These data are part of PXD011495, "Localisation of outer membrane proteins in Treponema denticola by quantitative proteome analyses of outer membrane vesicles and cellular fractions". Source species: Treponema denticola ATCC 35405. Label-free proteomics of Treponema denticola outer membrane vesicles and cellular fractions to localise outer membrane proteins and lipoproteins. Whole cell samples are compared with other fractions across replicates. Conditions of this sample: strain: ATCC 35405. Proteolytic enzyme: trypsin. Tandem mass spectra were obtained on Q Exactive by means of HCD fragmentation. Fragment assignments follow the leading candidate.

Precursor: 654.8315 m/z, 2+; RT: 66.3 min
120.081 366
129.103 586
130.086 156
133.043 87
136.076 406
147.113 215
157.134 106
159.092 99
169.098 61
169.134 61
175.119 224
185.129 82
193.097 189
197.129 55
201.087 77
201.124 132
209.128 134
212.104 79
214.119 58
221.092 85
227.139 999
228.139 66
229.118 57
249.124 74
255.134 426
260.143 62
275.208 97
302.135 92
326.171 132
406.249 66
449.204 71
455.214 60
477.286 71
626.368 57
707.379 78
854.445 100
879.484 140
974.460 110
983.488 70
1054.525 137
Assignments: 120.081 is immonium F; 129.103 is y1-H2O; 130.086 is y1-NH3; 147.113 is y1; 157.134 is LA-CO internal; 185.129 is LA internal; 201.087 is AE internal; 227.139 is a2; 249.124 is FT internal; 255.134 is b2; 260.143 is MK internal; 275.208 is y2; 302.135 is TEA internal; 326.171 is b3; 406.249 is y3; 449.204 is AEFT internal; 455.214 is b4; 477.286 is y4; 707.379 is y6; 854.445 is y7; 983.488 is y8; 1054.525 is y9
Possible peptides:
1) [Delta:H(2)C(2)]-DLAEFTEAMKK: 0.80
2) other: 0.20